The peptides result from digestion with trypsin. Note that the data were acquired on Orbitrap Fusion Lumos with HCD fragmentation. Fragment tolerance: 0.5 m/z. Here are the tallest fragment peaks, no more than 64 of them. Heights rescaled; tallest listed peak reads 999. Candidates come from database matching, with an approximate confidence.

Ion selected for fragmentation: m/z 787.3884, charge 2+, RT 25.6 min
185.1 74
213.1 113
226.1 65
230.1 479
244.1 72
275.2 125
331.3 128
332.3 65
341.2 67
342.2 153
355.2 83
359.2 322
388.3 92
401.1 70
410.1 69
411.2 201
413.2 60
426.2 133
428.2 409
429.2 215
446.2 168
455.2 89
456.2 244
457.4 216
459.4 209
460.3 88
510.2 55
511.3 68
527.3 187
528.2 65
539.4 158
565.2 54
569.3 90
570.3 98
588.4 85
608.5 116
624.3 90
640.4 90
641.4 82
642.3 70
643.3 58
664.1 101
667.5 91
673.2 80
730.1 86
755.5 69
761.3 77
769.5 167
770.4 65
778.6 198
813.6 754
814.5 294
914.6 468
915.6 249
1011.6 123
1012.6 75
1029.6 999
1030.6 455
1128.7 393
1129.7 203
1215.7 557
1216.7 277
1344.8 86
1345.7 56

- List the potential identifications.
    DNESVDTPQEALKK (very strong, 99%)

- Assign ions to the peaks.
  y2 275.2, y3 388.3, y4 459.4, y5 588.4, y7 813.6, y8 914.6, y9 1029.6, y10 1128.7, y10 2+ 565.2, y11 1215.7, y11 2+ 608.5, y12 1344.8, y12 2+ 673.2, y13 2+ 730.1, b2 230.1, b3 359.2, b4 446.2, b7 761.3, y9-H2O 1011.6, y12-H2O 2+ 664.1, b2-NH3 213.1, b3-H2O 341.2, b3-NH3 342.2, b4-H2O 428.2, b5-H2O 527.3, a3 331.3, precursor-H2O 2+ 778.6, y4 13C 460.3, y7 13C 814.5, y8 13C 915.6, y9 13C 1030.6, y10 13C 1129.7, y11 13C 1216.7, y12 13C 1345.7

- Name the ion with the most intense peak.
  The ion observed at m/z 1029.6 is y9. It represents the last 9 residues (DTPQEALKK), charge 1+.